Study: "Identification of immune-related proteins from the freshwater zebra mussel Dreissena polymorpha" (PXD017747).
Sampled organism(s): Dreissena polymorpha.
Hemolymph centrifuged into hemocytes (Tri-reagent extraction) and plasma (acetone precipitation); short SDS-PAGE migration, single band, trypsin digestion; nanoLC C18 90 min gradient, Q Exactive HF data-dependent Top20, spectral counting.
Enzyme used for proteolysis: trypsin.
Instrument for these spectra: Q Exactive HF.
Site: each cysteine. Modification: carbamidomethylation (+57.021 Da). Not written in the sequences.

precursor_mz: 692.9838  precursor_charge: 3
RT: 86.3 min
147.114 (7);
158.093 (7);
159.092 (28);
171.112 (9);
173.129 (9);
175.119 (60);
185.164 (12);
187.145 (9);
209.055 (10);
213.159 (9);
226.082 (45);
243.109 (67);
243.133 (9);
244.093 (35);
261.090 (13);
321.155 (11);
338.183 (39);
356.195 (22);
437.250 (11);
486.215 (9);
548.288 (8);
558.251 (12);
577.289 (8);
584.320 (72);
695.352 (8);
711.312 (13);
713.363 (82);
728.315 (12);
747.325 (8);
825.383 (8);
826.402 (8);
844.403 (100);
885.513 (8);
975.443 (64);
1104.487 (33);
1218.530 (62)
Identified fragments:
* 175.119 = y1
* 338.183 = y2
* 437.250 = y3
* 584.320 = y4
* 713.363 = y5
* 844.403 = y6
* 975.443 = y7
* 1104.487 = y8
* 1218.530 = y9
* 243.109 = b2
* 356.195 = b3
* 558.251 = b5
* 158.093 = y1-NH3
* 321.155 = y2-NH3
* 695.352 = y5-H2O
* 226.082 = b2-NH3
* 728.315 = b7-H2O
* 244.093 = internal NE
* 261.090 = internal EM
Matches: {"NQLSDSTINEMMEFVYR": "99%"}
Modifications: none; Elemental formula: C88H137N23O31S2; Monoisotopic mass: 2075.9292 Da; Error: +0.2 ppm; Intensity explained: 82%; Cleavages seen: 12 of 16; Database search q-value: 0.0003; Precursor neutral mass: 2075.930 Da